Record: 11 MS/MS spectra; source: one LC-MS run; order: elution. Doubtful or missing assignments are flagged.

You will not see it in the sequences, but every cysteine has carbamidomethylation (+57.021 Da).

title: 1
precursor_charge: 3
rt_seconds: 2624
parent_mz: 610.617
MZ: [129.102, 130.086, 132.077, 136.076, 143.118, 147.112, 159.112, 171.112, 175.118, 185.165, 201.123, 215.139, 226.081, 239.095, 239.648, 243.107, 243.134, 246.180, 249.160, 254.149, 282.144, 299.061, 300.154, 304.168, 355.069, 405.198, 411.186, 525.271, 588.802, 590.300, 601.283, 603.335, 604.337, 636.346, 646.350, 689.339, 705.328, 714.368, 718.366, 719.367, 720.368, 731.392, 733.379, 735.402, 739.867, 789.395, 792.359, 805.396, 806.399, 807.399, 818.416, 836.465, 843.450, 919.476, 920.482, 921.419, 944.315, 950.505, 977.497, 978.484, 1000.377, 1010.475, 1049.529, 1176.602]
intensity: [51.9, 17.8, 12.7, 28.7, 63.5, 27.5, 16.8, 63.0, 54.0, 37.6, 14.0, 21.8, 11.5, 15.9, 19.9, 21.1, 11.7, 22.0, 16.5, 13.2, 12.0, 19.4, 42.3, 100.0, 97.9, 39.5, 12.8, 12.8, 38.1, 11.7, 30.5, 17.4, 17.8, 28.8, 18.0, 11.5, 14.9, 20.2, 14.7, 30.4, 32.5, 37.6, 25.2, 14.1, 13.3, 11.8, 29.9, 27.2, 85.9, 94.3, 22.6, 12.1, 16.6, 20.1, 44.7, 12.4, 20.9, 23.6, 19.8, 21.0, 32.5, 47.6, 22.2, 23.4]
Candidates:
#1 CSVQHDSN[+0.9840]AVQELDVK | fair, 75%
#2 CSVQ[+0.9840]HDSNAVQELDVK | speculative, 5%
Marked peaks for the leading candidate:
147.112  y1
246.180  y2
603.335  y5
731.392  y6
1000.377  b9
129.102  y1-H2O
130.086  y1-NH3
714.368  y6-NH3
601.283  y11-NH3^2

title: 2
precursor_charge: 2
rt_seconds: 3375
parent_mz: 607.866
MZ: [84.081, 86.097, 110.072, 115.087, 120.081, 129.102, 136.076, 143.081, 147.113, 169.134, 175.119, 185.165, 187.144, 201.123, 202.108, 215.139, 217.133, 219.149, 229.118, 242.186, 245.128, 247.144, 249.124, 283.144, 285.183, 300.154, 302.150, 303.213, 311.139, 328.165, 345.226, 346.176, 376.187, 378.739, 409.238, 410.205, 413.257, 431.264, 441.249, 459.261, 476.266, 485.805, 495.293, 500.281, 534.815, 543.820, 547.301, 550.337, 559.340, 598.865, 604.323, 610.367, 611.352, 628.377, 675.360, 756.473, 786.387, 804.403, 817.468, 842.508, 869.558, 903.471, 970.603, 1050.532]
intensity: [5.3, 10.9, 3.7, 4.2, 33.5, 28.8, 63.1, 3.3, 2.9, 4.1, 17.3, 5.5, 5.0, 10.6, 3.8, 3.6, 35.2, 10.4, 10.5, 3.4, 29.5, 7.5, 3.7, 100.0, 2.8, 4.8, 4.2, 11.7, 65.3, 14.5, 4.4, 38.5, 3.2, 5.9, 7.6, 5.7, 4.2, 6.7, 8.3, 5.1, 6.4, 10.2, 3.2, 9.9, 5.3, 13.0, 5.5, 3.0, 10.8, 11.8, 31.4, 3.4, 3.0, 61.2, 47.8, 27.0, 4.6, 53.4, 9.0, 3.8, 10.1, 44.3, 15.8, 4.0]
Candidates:
#1 PFTIKPLDRK | firm, 99%
Protein: Transketolase (Tkt, P40142)
Marked peaks:
147.113  y1
303.213  y2
628.377  y5
756.473  y6
378.739  y6^2
869.558  y7
970.603  y8
485.805  y8^2
559.340  y9^2
245.128  b2
346.176  b3
459.261  b4
534.815  b9^2
129.102  y1-H2O
610.367  y5-H2O
611.352  y5-NH3
550.337  y9-H2O^2
328.165  b3-H2O
441.249  b4-H2O
217.133  a2
431.264  a4
598.865  precursor-H2O^2
84.081  imm(K-NH3)
86.097  imm(L/I)
120.081  imm(F)

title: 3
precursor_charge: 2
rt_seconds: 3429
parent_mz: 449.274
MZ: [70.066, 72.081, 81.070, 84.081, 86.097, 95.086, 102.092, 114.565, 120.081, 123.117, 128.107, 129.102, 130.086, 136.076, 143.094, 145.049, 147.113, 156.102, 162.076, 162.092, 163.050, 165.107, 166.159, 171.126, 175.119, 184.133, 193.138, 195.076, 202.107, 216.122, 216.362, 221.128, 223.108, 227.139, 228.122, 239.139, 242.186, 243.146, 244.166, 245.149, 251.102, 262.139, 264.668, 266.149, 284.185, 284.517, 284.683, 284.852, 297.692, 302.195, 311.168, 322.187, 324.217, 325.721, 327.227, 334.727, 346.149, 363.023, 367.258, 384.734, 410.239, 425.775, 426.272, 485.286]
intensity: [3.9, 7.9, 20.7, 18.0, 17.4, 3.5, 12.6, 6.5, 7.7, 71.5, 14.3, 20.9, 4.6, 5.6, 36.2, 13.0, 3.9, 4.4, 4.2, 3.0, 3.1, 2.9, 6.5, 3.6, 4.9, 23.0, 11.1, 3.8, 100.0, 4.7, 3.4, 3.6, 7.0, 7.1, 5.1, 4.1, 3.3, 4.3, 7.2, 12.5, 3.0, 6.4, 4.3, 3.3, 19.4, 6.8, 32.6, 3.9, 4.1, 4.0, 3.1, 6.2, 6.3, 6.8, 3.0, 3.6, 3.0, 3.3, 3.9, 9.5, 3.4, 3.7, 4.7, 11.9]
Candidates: unknown

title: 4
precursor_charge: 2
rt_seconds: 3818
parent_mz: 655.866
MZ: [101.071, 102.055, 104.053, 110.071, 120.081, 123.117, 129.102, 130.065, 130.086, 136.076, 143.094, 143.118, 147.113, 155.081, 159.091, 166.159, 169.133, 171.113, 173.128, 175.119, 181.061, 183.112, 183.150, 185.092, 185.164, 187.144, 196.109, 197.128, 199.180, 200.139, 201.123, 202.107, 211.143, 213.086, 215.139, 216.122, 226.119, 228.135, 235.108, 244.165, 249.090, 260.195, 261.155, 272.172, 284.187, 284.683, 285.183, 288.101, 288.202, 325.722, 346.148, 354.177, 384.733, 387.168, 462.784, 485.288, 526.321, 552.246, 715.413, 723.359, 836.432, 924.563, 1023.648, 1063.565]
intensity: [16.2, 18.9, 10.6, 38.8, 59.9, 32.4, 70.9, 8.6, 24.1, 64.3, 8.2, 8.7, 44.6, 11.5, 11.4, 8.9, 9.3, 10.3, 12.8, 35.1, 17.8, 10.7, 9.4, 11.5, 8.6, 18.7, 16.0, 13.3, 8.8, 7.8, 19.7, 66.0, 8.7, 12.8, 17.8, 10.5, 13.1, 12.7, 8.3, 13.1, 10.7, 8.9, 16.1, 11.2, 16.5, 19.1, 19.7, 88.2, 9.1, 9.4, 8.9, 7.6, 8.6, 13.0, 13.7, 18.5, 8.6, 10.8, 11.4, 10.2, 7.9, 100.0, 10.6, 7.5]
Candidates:
#1 [+26.0157]-NM[+15.9949]VPQQALVIR | speculative, 25%
Marked peaks:
175.119  y1
288.202  y2
924.563  y8
462.784  y8^2
288.101  b2
387.168  b3
354.177  int(PQQ)
101.071  imm(Q)
104.053  imm(M)

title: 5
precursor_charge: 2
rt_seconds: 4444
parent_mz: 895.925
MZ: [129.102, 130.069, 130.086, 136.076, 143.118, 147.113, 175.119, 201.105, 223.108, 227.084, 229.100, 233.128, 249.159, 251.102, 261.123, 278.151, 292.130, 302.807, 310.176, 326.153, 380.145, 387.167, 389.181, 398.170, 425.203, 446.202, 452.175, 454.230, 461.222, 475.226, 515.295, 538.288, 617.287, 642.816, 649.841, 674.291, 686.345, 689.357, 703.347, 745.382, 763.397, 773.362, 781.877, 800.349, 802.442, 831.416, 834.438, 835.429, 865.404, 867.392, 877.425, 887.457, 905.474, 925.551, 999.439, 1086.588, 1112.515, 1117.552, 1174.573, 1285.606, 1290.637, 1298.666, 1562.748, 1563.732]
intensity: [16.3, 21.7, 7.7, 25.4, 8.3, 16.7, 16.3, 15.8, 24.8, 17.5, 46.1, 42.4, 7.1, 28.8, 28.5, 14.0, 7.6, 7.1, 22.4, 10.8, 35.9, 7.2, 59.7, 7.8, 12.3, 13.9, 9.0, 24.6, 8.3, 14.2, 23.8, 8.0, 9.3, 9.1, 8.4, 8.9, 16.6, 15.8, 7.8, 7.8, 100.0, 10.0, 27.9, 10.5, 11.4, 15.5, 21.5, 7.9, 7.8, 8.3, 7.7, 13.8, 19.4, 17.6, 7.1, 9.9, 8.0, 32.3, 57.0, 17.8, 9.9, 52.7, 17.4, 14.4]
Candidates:
#1 [+26.0157]-MAPYQGPDAAPGALDYK | good, 85%
Protein: Alpha-actinin-4 (Actn4, P57780)
Marked peaks:
147.113  y1
310.176  y2
425.203  y3
538.288  y4
763.397  y7
834.438  y8
905.474  y9
1117.552  y11
1174.573  y12
1562.748  y15
781.877  y15^2
229.100  b2
326.153  b3
674.291  b6
129.102  y1-H2O
130.086  y1-NH3
745.382  y7-H2O
887.457  y9-H2O
1285.606  y13-NH3
642.816  y13-H2O^2
773.362  y15-NH3^2
130.069  a1
201.105  a2
233.128  int(PY-CO)
261.123  int(PY)
292.130  int(YQ)
389.181  int(PYQ)
446.202  int(PYQG)
454.230  int(PGALD)
136.076  imm(Y)

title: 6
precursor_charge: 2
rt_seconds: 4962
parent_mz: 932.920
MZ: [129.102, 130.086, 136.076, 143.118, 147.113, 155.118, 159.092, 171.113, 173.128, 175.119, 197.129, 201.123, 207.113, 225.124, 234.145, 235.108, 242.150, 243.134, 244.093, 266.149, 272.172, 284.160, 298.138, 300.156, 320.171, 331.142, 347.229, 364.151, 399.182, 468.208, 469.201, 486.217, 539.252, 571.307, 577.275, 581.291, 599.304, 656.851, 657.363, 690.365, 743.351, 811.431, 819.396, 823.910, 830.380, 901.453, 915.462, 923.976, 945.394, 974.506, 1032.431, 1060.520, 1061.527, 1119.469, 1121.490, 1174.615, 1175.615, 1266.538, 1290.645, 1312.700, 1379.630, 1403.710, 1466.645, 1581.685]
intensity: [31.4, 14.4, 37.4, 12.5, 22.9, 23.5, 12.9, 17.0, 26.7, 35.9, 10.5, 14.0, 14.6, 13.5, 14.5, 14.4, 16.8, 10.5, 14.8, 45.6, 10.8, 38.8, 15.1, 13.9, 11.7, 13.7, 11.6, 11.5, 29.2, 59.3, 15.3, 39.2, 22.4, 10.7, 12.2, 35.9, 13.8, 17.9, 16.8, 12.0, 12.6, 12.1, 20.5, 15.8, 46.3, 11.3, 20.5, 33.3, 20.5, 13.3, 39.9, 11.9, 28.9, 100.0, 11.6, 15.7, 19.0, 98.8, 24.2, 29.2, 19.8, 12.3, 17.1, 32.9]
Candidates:
#1 [+42.0106]-LQDSLFSSDSGFSNYR | good, 90%
Protein: Diacylglycerol O-acyltransferase 1 (Dgat1, Q9Z2A7)
Marked peaks:
175.119  y1
539.252  y4
743.351  y6
830.380  y7
945.394  y8
1032.431  y9
1119.469  y10
1266.538  y11
1379.630  y12
1466.645  y13
1581.685  y14
284.160  b2
399.182  b3
486.217  b4
599.304  b5
320.171  y2-H2O
266.149  b2-H2O
468.208  b4-H2O
469.201  b4-NH3
581.291  b5-H2O
571.307  a5
173.128  int(SL-CO)
201.123  int(SL)
207.113  int(FS-CO)
235.108  int(FS)
244.093  int(QD)
136.076  imm(Y)

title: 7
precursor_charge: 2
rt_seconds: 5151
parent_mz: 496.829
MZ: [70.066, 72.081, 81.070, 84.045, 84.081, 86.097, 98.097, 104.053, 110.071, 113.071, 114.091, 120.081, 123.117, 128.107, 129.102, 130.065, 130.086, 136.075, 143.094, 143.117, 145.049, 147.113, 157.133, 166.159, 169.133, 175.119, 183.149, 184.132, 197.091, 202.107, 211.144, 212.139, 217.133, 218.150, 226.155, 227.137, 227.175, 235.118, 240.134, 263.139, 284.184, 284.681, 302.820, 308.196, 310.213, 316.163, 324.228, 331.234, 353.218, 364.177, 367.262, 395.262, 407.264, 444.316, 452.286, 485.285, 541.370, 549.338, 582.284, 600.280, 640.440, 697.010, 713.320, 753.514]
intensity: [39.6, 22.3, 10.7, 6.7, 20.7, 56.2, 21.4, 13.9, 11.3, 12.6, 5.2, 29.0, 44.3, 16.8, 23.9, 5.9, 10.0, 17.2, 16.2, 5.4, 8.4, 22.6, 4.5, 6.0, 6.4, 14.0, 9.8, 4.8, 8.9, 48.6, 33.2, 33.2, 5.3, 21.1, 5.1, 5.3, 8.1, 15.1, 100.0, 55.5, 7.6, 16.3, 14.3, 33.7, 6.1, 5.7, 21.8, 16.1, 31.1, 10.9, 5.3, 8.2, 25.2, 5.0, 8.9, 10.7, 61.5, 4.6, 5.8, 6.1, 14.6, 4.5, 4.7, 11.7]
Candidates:
#1 [+26.0157]-VNIVPILAK | tentative, 45%
#2 [+26.0157]-VNIVPLIAK | tentative, 45%
Marked peaks for the leading candidate:
147.113  y1
218.150  y2
331.234  y3
444.316  y4
541.370  y5
640.440  y6
240.134  b2
353.218  b3
452.286  b4
549.338  b5
129.102  y1-H2O
130.086  y1-NH3
98.097  a1
212.139  a2
183.149  int(PI-CO)
211.144  int(PI)
227.175  int(IL)
310.213  int(IVP)
324.228  int(PIL)
395.262  int(PILA)
70.066  imm(P)
72.081  imm(V)
84.081  imm(K-NH3)
86.097  imm(L/I)

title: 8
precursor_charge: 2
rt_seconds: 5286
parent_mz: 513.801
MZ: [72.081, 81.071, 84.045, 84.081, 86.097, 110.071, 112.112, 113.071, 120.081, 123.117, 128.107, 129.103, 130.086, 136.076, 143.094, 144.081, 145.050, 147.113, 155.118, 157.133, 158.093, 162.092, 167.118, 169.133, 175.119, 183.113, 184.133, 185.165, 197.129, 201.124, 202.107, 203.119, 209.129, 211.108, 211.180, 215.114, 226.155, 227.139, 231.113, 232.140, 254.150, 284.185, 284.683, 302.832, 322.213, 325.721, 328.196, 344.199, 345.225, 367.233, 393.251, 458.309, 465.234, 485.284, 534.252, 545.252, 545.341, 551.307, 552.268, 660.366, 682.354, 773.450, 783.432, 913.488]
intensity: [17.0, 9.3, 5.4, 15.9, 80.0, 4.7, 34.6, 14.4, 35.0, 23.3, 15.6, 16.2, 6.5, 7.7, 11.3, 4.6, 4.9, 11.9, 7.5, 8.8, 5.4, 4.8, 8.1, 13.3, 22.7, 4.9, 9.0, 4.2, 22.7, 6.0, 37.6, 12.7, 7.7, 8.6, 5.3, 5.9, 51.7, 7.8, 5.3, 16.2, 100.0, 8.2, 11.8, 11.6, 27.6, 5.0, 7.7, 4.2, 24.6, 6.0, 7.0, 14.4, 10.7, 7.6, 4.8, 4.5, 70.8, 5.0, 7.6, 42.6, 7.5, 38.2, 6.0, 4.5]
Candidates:
#1 [+26.0157]-LNLDSIIGR | good, 85%
Protein: Serine/threonine-protein phosphatase PP1-alpha catalytic subunit (Ppp1ca, P62137)
Marked peaks:
175.119  y1
232.140  y2
345.225  y3
458.309  y4
545.341  y5
660.366  y6
773.450  y7
254.150  b2
367.233  b3
158.093  y1-NH3
215.114  y2-NH3
328.196  y3-NH3
465.234  b4-NH3
552.268  b5-NH3
112.112  a1
226.155  a2
183.113  int(SI-H2O)
201.124  int(SI)
86.097  imm(L/I)

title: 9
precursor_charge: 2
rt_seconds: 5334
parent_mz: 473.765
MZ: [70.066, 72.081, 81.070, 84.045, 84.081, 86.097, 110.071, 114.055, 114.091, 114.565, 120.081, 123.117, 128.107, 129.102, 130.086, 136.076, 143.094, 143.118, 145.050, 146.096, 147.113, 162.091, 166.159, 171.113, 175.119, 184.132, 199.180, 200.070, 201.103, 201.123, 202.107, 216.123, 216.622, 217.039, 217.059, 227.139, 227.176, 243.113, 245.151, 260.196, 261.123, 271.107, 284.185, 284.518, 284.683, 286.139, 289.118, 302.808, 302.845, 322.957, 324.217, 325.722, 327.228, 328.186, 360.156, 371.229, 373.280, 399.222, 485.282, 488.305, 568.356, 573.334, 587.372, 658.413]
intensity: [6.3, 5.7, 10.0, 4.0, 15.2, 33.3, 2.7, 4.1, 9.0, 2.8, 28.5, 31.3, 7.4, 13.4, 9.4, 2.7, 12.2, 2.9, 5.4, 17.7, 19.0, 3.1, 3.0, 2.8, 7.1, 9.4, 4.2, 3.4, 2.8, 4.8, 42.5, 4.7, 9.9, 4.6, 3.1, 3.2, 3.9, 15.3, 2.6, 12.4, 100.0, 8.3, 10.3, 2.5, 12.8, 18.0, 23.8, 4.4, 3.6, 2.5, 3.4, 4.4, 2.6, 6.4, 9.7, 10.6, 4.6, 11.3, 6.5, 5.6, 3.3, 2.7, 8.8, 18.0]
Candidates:
#1 [+26.0157]-DFAVDIIK | fair, 80%
Marked peaks:
147.113  y1
260.196  y2
373.280  y3
488.305  y4
587.372  y5
658.413  y6
289.118  b2
360.156  b3
129.102  y1-H2O
130.086  y1-NH3
271.107  b2-H2O
114.055  a1
261.123  a2
143.118  int(AV-CO)
171.113  int(AV)
199.180  int(II-CO)
227.176  int(II)
286.139  int(AVD)
328.186  int(VDI)
399.222  int(AVDI)
72.081  imm(V)
84.081  imm(K-NH3)
86.097  imm(L/I)
120.081  imm(F)

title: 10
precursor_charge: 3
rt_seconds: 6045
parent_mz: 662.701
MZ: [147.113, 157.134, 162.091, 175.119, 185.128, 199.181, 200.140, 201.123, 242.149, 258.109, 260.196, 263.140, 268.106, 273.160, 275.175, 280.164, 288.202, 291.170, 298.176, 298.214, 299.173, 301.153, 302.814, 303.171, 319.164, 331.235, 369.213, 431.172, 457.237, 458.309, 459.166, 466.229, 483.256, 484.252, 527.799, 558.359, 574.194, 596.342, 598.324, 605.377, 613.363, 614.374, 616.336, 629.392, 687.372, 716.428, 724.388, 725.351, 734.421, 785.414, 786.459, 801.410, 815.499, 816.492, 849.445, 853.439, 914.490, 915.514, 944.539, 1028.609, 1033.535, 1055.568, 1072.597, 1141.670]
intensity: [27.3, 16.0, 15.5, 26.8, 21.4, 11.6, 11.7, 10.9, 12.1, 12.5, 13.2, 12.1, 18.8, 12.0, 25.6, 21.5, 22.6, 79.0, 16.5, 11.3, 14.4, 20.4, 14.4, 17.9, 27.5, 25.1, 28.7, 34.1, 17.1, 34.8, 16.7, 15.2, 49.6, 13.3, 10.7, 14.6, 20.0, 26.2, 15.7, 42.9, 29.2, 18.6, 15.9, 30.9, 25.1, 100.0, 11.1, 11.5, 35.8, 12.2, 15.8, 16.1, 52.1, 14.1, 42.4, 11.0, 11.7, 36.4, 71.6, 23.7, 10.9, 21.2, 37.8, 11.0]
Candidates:
#1 [+42.0106]-LYPSLANIQEVSANIAIK | fair, 80%
Marked peaks:
147.113  y1
260.196  y2
331.235  y3
558.359  y5
629.392  y6
716.428  y7
815.499  y8
944.539  y9
1072.597  y10
319.164  b2
616.336  b5
687.372  b6
801.410  b7
914.490  b8
1055.568  y10-NH3
527.799  y10-H2O^2
301.153  b2-H2O
598.324  b5-H2O
291.170  a2
157.134  int(LA-CO)
185.128  int(LA)
201.123  int(SL)
242.149  int(IQ)
258.109  int(QE)
280.164  int(PSL-H2O)
298.176  int(PSL)
298.214  int(IAI)
299.173  int(LAN)
369.213  int(PSLA)
483.256  int(PSLAN)
596.342  int(PSLANI)

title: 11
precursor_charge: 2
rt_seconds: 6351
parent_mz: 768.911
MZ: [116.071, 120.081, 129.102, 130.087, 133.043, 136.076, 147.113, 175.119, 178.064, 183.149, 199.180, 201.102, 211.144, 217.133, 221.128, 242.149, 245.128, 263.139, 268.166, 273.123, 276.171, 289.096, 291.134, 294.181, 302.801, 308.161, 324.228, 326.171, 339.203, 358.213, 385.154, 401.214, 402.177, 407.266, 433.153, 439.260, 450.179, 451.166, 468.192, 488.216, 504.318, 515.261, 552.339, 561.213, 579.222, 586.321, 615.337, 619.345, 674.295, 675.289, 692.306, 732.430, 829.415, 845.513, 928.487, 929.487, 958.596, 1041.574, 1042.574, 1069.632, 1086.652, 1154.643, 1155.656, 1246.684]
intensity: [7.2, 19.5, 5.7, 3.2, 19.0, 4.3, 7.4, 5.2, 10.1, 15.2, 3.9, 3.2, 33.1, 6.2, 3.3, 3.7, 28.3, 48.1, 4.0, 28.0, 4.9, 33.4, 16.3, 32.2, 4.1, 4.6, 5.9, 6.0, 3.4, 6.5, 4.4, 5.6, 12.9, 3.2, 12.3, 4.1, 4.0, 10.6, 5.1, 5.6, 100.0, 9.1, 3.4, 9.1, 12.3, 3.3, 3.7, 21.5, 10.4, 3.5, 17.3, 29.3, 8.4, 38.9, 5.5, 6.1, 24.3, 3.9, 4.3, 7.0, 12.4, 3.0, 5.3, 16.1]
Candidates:
#1 [+42.0106]-TFCQLILDPIFK | fair, 75%
Marked peaks:
147.113  y1
294.181  y2
407.266  y3
504.318  y4
619.345  y5
732.430  y6
845.513  y7
958.596  y8
1086.652  y9
1246.684  y10
291.134  b2
451.166  b3
579.222  b4
692.306  b5
129.102  y1-H2O
130.087  y1-NH3
276.171  y2-H2O
1069.632  y9-NH3
615.337  y10-NH3^2
273.123  b2-H2O
433.153  b3-H2O
561.213  b4-H2O
674.295  b5-H2O
116.071  a1
263.139  a2
183.149  int(PI-CO)
211.144  int(PI)
242.149  int(QL)
289.096  int(CQ)
326.171  int(LDP)
358.213  int(PIF)
402.177  int(CQL)
515.261  int(CQLI)
120.081  imm(F)
133.043  imm(C(cam))

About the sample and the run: Biological source: Mus musculus. Sample conditions: strain: C57BL/6; material: jejunum enterocytes. Proteolysis: trypsin. Acquired with HCD fragmentation.